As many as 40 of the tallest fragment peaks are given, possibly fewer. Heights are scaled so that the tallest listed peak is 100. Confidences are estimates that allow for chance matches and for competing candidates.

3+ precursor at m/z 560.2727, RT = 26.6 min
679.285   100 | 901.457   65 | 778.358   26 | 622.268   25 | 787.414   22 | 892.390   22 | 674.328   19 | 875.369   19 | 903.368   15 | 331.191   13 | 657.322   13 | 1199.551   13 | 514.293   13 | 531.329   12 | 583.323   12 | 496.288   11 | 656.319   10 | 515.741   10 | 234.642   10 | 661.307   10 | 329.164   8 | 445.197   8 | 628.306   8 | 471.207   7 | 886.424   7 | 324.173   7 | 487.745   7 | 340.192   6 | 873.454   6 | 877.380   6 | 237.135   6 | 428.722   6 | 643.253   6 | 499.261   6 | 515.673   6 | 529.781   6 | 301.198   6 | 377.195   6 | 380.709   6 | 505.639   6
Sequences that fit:
1) GKLGGTC[Carbamidomethyl]LNVGC[Carbamidomethyl]MPSK 0.90
Molecular formula: C68H119N21O22S3; Error: -2.3 ppm; Intensity explained: 60%; Bonds covered: 6 of 15; Taxon: Caulobacter vibrioides; Order taken from the database: G1-T6, C12-K16
Assigned peaks:
m/z 622.268: y5
m/z 679.285: y6
m/z 778.358: y7
m/z 892.390: y8
m/z 514.293: b6
m/z 674.328: b7
m/z 787.414: b8
m/z 901.457: b9
m/z 875.369: y8-NH3
m/z 496.288: b6-H2O
m/z 656.319: b7-H2O
m/z 1199.551: b12-H2O

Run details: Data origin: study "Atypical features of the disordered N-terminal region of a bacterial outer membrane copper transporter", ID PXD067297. Sample origin: Caulobacter vibrioides NA1000. Conditions of this sample: strain: NA1000; medium: PYE. The peptides come from proteins digested with trypsin. Analysis was carried out on timsTOF Pro.